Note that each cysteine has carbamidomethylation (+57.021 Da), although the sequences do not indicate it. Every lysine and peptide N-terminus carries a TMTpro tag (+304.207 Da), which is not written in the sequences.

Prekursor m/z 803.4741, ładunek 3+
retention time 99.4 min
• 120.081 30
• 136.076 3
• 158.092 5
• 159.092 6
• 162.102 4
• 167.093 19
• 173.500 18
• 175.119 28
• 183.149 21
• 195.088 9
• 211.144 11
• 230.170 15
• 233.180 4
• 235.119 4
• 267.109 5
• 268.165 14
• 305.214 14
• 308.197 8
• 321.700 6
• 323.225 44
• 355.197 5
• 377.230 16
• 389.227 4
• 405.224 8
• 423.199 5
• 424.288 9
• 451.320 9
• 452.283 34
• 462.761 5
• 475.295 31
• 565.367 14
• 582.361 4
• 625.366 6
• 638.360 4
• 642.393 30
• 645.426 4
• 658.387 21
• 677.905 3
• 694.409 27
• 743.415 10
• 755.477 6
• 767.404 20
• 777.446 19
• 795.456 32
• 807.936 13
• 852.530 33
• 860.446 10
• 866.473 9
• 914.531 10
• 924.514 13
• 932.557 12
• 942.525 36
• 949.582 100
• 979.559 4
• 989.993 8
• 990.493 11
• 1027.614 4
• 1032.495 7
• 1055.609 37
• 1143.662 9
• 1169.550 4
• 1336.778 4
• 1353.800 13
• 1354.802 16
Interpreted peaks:
* 175.119 = y(1)
* 642.393 = y(6)
* 321.700 = y(6)^2
* 755.477 = y(7)
* 852.530 = y(8)
* 949.582 = y(9)
* 475.295 = y(9)^2
* 1143.662 = y(11)
* 1353.800 = y(13)
* 452.283 = b(1)
* 565.367 = b(2)
* 694.409 = b(3)
* 795.456 = b(4)
* 942.525 = b(5)
* 1055.609 = b(6)
* 158.092 = y(1)-NH3
* 625.366 = y(6)-NH3
* 1336.778 = y(13)-NH3
* 777.446 = b(4)-H2O
* 924.514 = b(5)-H2O
* 424.288 = a(1)
* 914.531 = a(5)
* 1027.614 = a(6)
* 167.093 = int. GH-CO
* 183.149 = int. LP-CO
* 195.088 = int. GH
* 211.144 = int. LP
* 235.119 = int. HP
* 268.165 = int. PLG
* 308.197 = int. PPL
* 355.197 = int. LPGS
* 405.224 = int. PLGH
* 120.081 = immonium F
* 305.214 = tag ion
* 1354.802 = y(13) isotope
Sequence: FLETFLPLGHPPLPGSLLR
Certainty: 0.99
PTMs: only the fixed ones
Formula: C110[13C]7H183N25[15N]2O27
Theoretical neutral mass: 2407.3952 Da
Precursor mass error: +2.2 ppm
Matched intensity: 70%
From protein: Glutathione hydrolase 7 (Ggt7, Q99MZ4)
Residues: 288-306
Protein's organism: Rattus norvegicus
Residues whose order the peaks leave open: P7-L8, G9-H10, P14-L18

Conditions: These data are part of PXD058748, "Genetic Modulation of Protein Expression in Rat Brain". The specimen is from Rattus norvegicus. Sample details: material: whole brain. Digestion: trypsin. For these measurements the instrument was Orbitrap Fusion and fragmentation was done by HCD.